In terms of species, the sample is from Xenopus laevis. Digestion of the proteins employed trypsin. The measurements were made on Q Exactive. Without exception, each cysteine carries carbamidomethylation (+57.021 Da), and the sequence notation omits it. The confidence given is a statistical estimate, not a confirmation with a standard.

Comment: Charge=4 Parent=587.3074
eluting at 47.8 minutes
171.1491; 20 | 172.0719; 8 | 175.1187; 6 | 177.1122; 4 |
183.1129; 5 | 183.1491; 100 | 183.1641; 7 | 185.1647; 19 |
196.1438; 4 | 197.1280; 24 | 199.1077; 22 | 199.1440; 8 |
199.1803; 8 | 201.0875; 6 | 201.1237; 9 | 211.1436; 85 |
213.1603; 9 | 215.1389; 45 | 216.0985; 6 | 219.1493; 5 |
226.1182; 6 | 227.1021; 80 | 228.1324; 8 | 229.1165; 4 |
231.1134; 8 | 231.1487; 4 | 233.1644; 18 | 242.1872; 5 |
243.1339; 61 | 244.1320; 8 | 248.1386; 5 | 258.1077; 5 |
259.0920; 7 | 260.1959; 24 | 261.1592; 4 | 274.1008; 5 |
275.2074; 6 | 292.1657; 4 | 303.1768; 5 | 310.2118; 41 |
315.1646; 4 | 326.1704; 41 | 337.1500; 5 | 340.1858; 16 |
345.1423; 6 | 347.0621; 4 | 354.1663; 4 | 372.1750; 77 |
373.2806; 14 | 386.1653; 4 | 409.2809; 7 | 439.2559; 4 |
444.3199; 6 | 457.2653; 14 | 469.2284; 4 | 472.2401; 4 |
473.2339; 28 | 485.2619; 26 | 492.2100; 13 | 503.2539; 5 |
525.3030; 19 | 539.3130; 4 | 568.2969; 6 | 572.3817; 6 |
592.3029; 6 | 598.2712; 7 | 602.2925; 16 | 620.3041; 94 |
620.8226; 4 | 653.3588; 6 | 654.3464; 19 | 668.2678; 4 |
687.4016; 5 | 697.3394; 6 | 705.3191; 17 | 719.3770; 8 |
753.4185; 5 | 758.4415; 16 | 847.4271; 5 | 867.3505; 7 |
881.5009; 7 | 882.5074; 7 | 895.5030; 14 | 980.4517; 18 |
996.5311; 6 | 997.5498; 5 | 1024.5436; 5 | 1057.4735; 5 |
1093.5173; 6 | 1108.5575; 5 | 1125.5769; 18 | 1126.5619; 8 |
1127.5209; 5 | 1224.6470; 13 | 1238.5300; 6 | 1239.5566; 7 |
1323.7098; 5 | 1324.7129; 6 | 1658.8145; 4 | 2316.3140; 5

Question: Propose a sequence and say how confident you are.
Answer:
* KSGEAFVQFLSQEHADQALLK | 0.99

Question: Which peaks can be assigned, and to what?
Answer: 620.3041 b6, 473.2339 b5, 260.1959 y2, 199.1077 b2-NH3, 758.4415 y7, 602.2925 b6-H2O, 895.5030 y8, 373.2806 y3, 719.3770 b7, 444.3199 y4, 568.2969 y10-NH3++, 572.3817 y5, 242.1872 y2-H2O, 847.4271 b8, 687.4016 y6, 1024.5436 y9, 439.2559 y8-H2O++

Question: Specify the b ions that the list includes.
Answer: b5, b6, b7 and b8.

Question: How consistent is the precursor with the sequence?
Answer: Error in ppm: -0.5 (calculated m/z 587.3077).

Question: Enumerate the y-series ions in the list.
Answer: y2, y3, y4, y5, y6, y7, y8 and y9.